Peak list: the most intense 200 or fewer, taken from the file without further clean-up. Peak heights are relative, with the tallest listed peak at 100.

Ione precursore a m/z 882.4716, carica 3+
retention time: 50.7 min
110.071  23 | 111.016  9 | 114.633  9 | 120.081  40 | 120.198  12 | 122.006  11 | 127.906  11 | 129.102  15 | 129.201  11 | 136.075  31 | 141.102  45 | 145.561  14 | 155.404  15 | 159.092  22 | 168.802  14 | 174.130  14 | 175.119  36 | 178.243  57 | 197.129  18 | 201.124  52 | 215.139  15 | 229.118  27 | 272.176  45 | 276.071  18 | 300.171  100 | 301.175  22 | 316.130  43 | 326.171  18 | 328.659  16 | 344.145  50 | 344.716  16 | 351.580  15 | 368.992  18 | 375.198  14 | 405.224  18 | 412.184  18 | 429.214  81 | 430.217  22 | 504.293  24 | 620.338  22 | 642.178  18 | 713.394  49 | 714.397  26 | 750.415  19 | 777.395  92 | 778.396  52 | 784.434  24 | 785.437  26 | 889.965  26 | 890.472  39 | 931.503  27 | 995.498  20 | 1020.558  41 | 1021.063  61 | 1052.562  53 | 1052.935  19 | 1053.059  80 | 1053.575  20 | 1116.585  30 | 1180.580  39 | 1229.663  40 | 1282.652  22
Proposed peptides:
  IWEIPVHAVHGLLGQFAPSLGM[+15.9949]TR, strong
Elemental formula: C122H189N33O31S | Explained intensity: 58% | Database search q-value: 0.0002 | Measured neutral mass: 2644.393 Da | Order not shown by the fragments: I1-W2, P5-G11, G14-Q15, F16-A17, P18-T23
Annotated peaks: {"300.171": "b_2", "777.395": "y_7", "429.214": "b_3", "1053.059": "y_20^2 iso1", "1021.063": "y_20-CH4SO^2 iso1", "1052.562": "y_20^2", "778.396": "y_7 iso1", "713.394": "y_7-CH4SO", "272.176": "a_2", "1020.558": "y_20-CH4SO^2", "120.081": "imm. F", "1229.663": "y_12-CH4SO", "1180.580": "y_11", "175.119": "y_1", "1116.585": "y_11-CH4SO", "931.503": "y_9-CH4SO", "714.397": "y_7-CH4SO iso1", "784.434": "y_8-CH4SO", "504.293": "int(PVHAV)", "110.071": "imm. H", "430.217": "b_3 iso1", "620.338": "b_11^2", "301.175": "b_2 iso1", "159.092": "imm. W", "995.498": "y_9", "405.224": "int(PVHA)"}

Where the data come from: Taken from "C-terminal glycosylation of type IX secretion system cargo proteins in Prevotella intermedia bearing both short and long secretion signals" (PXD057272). Taxon: Prevotella intermedia ATCC 25611 = DSM 20706. Experimental condition: strain: ATCC 25611; medium: brain-heart infusion and tryptic soy broth with hemin, vitamin K and cysteine; time: 24 h growth. The enzyme used for digestion was trypsin. Instrument used: Orbitrap Fusion Lumos.